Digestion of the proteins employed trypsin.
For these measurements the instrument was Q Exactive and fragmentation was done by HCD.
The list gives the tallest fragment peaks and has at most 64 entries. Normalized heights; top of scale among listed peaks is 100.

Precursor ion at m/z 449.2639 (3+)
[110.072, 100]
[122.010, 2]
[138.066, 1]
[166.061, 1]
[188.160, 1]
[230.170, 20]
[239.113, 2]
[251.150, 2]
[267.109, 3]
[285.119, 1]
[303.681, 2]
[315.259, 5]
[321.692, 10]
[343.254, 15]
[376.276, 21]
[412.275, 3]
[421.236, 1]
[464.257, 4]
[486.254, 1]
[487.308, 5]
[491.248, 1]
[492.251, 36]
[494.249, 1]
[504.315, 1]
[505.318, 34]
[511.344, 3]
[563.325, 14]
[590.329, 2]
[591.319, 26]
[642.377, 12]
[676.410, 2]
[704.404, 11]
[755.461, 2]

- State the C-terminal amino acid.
  Lysine, symbol K.

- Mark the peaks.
  376.276 [y1+ +K(tmt)], 505.318 [y2+ +E], 642.377 [y3+ +H], 321.692 [y3++], 755.461 [y4+ +L], 343.254 [b1+ +(tmt)-L], 492.251 [b2+ +C(mmts)], 591.319 [b3+ +V], 704.404 [b4+ +L], 421.236 [b5++ +H], 487.308 [y2-H2O+], 315.259 [a1+], 464.257 [a2+], 563.325 [a3+], 676.410 [a4+], 239.113 [int. HE-CO], 251.150 [int. LH], 267.109 [int. HE], 110.072 [H immonium], 230.170 [whole tag]

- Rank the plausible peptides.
  (tmt)-LC(mmts)VLHEK(tmt) (high, 99%)

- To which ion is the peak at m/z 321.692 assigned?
  Identity of m/z 321.692: y3++ - the last 3 residues (HEK), charge 2+.

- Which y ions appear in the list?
  y1, y2, y3 and y4.

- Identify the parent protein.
  Albumin (ALB, P49065), residues 484 to 490 (shared; other genes: 2).